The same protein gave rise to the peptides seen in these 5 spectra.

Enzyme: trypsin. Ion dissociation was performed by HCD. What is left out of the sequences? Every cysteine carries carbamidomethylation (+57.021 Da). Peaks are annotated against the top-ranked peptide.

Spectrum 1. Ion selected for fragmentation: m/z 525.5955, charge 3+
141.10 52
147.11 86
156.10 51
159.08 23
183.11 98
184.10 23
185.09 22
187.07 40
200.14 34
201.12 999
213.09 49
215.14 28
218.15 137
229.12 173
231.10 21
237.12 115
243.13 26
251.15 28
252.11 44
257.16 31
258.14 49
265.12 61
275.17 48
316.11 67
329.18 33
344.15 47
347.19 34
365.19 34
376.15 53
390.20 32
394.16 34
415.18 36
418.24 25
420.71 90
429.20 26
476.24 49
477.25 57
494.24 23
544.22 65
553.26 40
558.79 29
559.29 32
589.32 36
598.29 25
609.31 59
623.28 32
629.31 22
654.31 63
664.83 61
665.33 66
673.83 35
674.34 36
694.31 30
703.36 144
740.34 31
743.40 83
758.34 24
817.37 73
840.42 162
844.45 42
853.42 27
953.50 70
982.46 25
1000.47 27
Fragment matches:
201.12 a2+
229.12 b2+
840.42 y7+
703.36 y6+
218.15 y2+
237.12 internal-TY-CO
420.71 y7++
147.11 y1+
953.50 y8+
665.33 y11-H2O++ 13C
664.83 y11-H2O++
265.12 internal-TY
609.31 y10++
477.25 y8++
376.15 internal-ETY-H2O
476.24 y4+
213.09 internal-ET-H2O
252.11 internal-HN
589.32 y5+
674.34 y11++ 13C
673.83 y11++
347.19 y3+
365.19 internal-LHN
200.14 y2-H2O+
394.16 internal-ETY
329.18 y3-H2O+
559.29 y9++ 13C
558.79 y9++
251.15 internal-LH
215.14 internal-LE-CO
243.13 internal-LE
494.24 internal-HNIE
231.10 internal-ET
ID: DLETYLHNIEEAK
Conf.: almost certain, 99%
Also possible: none in contention

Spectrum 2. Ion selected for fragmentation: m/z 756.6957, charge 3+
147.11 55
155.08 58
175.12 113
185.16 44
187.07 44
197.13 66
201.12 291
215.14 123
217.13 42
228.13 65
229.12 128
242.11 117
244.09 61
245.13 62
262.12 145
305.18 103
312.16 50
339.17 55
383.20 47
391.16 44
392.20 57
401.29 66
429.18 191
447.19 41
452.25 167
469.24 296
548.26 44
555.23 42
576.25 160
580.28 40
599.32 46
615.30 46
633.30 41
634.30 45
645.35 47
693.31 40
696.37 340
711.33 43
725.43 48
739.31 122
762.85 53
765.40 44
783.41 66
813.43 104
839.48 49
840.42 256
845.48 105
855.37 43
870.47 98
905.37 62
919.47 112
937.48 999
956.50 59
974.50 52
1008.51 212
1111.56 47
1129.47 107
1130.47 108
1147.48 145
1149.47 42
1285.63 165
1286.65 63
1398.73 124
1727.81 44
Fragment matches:
937.48 y9+
696.37 y6+
469.24 y9++
840.42 y8+
1008.51 y10+
429.18 b4-H2O+
452.25 y4+
576.25 b5-H2O+
1147.48 b9+
262.12 internal-FN
215.14 a2+
739.31 b6-H2O+
242.11 internal-PGS
919.47 y9-H2O+
1130.47 b9-H2O+ 13C
1129.47 b9-H2O+
305.18 y3+
783.41 y7+
245.13 internal-PF
244.09 internal-NE
155.08 internal-PG
392.20 y7++
147.11 y1+
339.17 internal-PGSP
383.20 y7-H2O++
599.32 y5+
391.16 internal-FNE
765.40 y7-H2O+
217.13 internal-PF-CO
633.30 internal-PGSPFF
447.19 b4+
ID: ELGM(ox)FYFNELAPGSPFFTGK
Conf.: almost certain, 99%
Also possible: none in contention

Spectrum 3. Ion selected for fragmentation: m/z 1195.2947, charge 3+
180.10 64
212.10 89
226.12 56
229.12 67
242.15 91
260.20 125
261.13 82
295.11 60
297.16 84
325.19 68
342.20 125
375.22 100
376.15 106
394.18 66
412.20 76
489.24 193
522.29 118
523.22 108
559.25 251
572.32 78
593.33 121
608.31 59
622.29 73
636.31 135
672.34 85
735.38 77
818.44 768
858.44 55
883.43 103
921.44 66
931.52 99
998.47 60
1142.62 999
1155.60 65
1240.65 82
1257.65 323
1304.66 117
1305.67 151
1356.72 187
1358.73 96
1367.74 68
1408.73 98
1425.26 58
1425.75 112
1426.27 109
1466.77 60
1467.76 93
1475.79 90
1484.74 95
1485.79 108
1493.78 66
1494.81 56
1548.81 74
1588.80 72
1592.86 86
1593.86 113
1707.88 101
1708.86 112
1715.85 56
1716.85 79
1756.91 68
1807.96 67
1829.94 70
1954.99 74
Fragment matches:
1142.62 y10+
818.44 y7+
1257.65 y11+
559.25 internal-PQAFD
489.24 b4+
1356.72 y12+
1305.67 b11+ 13C
636.31 b5+
260.20 y2+
342.20 b3+
593.33 y5+
522.29 y4+
1304.66 b11+
1425.75 y25++ 13C
523.22 internal-DIM(ox)F
376.15 internal-DIM(ox)
375.22 y3+
931.52 y8+
1358.73 y24-H2O++
1467.76 y13-NH3+
242.15 internal-QL
212.10 internal-PN
297.16 internal-PQA
261.13 internal-IM(ox)
1716.85 b14+ 13C
735.38 b6+
412.20 internal-PWQ
1367.74 y24++
325.19 internal-PNL
229.12 b2+
394.18 internal-M(ox)FV
921.44 b8+
1155.60 b20-NH3++
1466.77 y13-H2O+
295.11 internal-M(ox)F
608.31 a5+
1425.26 y25++
226.12 internal-PQ
1715.85 b14+
858.44 b14++
ID: LDIM(ox)FVDALNRPWQLGTLQVDPNLPQAFDLK
Conf.: almost certain, 99%
Also possible: none in contention

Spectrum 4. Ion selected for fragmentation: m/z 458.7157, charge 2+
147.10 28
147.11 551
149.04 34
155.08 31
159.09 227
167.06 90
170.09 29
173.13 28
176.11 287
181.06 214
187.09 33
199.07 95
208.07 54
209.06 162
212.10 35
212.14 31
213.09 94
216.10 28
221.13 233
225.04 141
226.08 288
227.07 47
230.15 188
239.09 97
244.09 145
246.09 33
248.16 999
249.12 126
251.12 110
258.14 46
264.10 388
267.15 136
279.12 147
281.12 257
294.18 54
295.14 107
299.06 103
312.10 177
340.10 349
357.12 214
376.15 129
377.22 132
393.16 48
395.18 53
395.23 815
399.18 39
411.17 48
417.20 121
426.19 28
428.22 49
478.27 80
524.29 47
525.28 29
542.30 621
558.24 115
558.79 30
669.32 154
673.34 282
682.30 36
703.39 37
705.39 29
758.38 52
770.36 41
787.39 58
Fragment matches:
248.16 y2+
395.23 y3+
542.30 y4+
147.11 y1+
226.08 b2-H2O+
673.34 y5+
221.13 internal-FT-CO
357.12 b3-H2O+
230.15 y2-H2O+
279.12 internal-MF
244.09 b2+
267.15 internal-FF-CO
377.22 y3-H2O+
249.12 internal-FT
251.12 internal-MF-CO
295.14 internal-FF
787.39 y6+
393.16 internal-NMF
227.07 b2-NH3+
524.29 y4-H2O+
770.36 y6-NH3+
246.09 internal-NM
216.10 a2+
426.19 internal-MFF
ID: ENMFFTK
Conf.: almost certain, 99%
Also possible: none in contention

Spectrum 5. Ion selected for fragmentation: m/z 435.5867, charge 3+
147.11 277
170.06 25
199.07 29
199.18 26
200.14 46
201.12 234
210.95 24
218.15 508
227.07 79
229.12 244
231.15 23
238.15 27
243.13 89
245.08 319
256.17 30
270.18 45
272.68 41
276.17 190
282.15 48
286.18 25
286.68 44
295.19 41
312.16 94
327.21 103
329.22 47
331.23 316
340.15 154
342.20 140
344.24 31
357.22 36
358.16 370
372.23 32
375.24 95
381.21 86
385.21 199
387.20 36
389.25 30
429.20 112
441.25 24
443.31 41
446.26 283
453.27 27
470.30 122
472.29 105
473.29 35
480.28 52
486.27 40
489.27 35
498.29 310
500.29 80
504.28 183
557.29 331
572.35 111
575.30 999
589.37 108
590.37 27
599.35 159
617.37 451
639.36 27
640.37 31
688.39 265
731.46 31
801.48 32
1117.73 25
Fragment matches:
575.30 y5+
218.15 y2+
617.37 b5+
358.16 internal-IED
557.29 y5-H2O+
245.08 internal-ED
331.23 y3+
446.26 y4+
147.11 y1+
688.39 y6+
229.12 internal-VE
201.12 y2-NH3+
276.17 b2+
504.28 b4+
599.35 b5-H2O+
340.15 internal-IED-H2O
342.20 internal-VEL
470.30 internal-KVEL
429.20 internal-EDLA
589.37 a5+
375.24 b3+
243.13 internal-EL
227.07 internal-ED-H2O
200.14 y2-H2O+
486.27 b4-H2O+
ID: FKVELIEDLAK
Conf.: almost certain, 99%
Also possible: none in contention

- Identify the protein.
  Threonine--tRNA ligase (thrS, Q6MML0, Bdellovibrio bacteriovorus).

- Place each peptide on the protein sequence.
  FKVELIEDLAK (161-171), DLETYLHNIEEAK (236-248), ELGMFYFNELAPGSPFFTGK (258-277), ENMFFTK (323-329), LDIMFVDALNRPWQLGTLQVDPNLPQAFDLK (474-504).

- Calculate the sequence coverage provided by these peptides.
  The covered part amounts to 82 of 656 residues (12%).